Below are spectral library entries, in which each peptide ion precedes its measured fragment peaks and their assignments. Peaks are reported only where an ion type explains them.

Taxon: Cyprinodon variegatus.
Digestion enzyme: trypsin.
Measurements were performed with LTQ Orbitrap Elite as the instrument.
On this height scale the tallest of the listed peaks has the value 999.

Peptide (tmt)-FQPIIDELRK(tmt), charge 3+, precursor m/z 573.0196
101.071 154 immonium Q
102.055 26 immonium E
120.081 150 immonium F
230.170 999 intact tag
258.179 22 y2-NH3++
339.203 34 int. QPI
349.243 163 a1+
358.161 26 int. IDE
376.276 234 y1+
377.239 298 b1+
439.255 35 int. PIID
477.302 194 a2+
505.297 753 b2+
515.350 119 y2-NH3+
532.376 113 y2+
568.299 34 int. PIIDE
602.352 64 b3+
628.434 95 y3-NH3+
645.460 306 y3+
661.900 43 y9-H2O++
670.908 27 y9++
687.443 109 a4+
715.433 132 b4+
757.480 60 y4-NH3+
774.507 359 y4+
828.518 30 b5+
872.504 110 y5-NH3+
889.526 25 y5+
943.542 110 b6+
985.587 104 y6-NH3+
1002.614 65 y6+
1072.584 36 b7+
1098.669 23 y7-NH3+
1115.691 67 y7+
1195.725 74 y8-NH3+
1212.749 739 y8+
1717.042 472 p+
Est. probability: 99%

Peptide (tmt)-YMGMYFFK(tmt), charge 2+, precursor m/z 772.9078
104.053 32 immonium M
120.081 86 immonium F
136.076 70 immonium Y
230.170 999 intact tag
365.239 212 a1+
376.276 154 y1+
393.234 233 b1+
523.345 92 y2+
524.272 98 b2+
581.296 302 b3+
684.342 128 a4+
712.337 335 b4+
875.395 114 b5+
Est. probability: 99%

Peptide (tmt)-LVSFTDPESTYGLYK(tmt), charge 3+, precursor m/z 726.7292
120.081 200 immonium F
136.076 249 immonium Y
199.108 126 int. PE-CO
213.087 27 int. DP
217.083 45 int. TD
227.103 187 int. PE
230.171 315 intact tag
296.124 127 int. TDP-H2O
314.135 47 int. TDP
315.259 137 a1+
322.141 27 int. TYG
343.255 280 b1+
376.276 335 y1+
414.330 45 a2+
442.323 169 b2+
511.343 36 b3-H2O+
529.357 214 b3+
539.339 445 y2+
652.423 91 y3+
676.422 178 b4+
709.446 431 y4+
759.465 52 b5-H2O+
777.468 106 b5+
872.506 73 y5+
874.484 63 b6-H2O+
892.498 999 b6+
1118.600 75 b8+
Est. probability: 99%

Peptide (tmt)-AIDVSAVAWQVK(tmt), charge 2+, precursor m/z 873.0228
159.092 198 immonium W
230.170 999 intact tag
258.144 61 int. VSA
273.212 221 a1+
301.207 554 b1+
376.276 321 y1+
386.296 112 a2+
414.292 175 b2+
475.343 317 y2+
529.318 949 b3+
586.373 79 y3-NH3+
603.401 172 y3+
628.385 206 b4+
687.422 53 a5+
697.408 103 b5-H2O+
715.419 432 b5+
758.455 85 a6+
768.442 112 b6-H2O+
786.455 499 b6+
789.482 279 y4+
857.523 83 a7+
860.513 150 y5+
885.525 548 b7+
956.560 393 b8+
959.584 73 y6+
1117.649 78 y8+
Est. probability: 99%